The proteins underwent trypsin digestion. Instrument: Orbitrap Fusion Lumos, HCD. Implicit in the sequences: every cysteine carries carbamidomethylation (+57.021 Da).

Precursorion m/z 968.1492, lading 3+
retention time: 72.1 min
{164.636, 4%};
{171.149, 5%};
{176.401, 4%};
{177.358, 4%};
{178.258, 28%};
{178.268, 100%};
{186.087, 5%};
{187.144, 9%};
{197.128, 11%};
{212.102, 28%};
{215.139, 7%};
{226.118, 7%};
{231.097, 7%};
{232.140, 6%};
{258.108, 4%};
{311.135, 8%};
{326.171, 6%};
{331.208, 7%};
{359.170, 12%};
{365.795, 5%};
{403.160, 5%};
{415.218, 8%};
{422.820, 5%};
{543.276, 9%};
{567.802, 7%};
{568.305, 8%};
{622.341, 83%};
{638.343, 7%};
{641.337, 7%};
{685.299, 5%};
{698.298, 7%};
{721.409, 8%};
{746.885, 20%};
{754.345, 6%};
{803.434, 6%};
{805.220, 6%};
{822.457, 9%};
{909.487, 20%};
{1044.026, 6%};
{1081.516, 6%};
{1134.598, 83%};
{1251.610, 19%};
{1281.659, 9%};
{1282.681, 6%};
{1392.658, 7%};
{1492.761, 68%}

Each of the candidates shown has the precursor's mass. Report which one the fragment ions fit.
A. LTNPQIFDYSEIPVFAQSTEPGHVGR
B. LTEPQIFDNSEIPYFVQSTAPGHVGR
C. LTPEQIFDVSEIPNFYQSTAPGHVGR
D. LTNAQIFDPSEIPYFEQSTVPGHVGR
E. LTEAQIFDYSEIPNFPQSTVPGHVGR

E - LTEAQIFDYSEIPNFPQSTVPGHVGR.

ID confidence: almost certain, 99%
Fragment assignments: 232.140 is y2 | 331.208 is y3 | 622.341 is y6 | 721.409 is y7 | 822.457 is y8 | 909.487 is y9 | 1134.598 is y11 | 567.802 is y11^2 | 1281.659 is y12 | 641.337 is y12^2 | 1492.761 is y14 | 746.885 is y14^2 | 215.139 is b2 | 415.218 is b4 | 543.276 is b5 | 803.434 is b7 | 1081.516 is b9 | 197.128 is b2-18 | 326.171 is b3-18 | 1392.658 is b12-18 | 187.144 is a2 | 212.102 is int PN | 226.118 is int PQ | 231.097 is int TE | 359.170 is int PNF | 568.305 is y11^2 isotope